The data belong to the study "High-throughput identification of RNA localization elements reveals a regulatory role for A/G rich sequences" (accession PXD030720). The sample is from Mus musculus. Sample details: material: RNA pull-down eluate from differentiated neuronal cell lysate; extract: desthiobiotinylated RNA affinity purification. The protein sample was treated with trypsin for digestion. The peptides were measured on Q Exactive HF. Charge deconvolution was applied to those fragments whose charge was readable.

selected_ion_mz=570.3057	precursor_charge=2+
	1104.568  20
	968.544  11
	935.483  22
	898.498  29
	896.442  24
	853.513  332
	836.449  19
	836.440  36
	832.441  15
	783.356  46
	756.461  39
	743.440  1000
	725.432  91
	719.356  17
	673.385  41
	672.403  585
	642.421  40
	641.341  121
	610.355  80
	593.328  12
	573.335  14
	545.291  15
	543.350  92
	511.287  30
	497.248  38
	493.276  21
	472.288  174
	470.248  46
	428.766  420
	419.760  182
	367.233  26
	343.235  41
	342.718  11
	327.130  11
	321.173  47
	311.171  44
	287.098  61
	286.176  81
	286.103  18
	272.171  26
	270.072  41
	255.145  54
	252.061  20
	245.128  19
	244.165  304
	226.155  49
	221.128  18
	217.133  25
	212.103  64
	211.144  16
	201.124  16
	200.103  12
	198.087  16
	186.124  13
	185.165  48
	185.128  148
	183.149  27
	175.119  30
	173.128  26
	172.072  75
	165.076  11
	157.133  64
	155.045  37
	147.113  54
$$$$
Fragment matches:
147.11  y1 +K
244.17  y2 +P
343.24  y3 +V
543.35  y5 +SL
642.42  y6 +V
756.46  y7 +N
853.51  y8 +P
968.54  y9 +D
172.07  b2 +GN
287.10  b3 +D
896.44  b9
226.16  y2-H2O
155.05  b2-NH3
270.07  b3-NH3
311.17  internal PNV
327.13  internal NDP
511.29  internal PNVSL
610.36  internal PNVSLV
Top hit: GNDPNVSLVPK
P(correct): 0.99
Calculated mass: 1138.5982 Da | Precursor error: -1.2 ppm | Source protein: Protein PRRC2A (Prrc2a, Q7TSC1) | Species: Mus musculus | Order taken from the database: G1-N2, S7-L8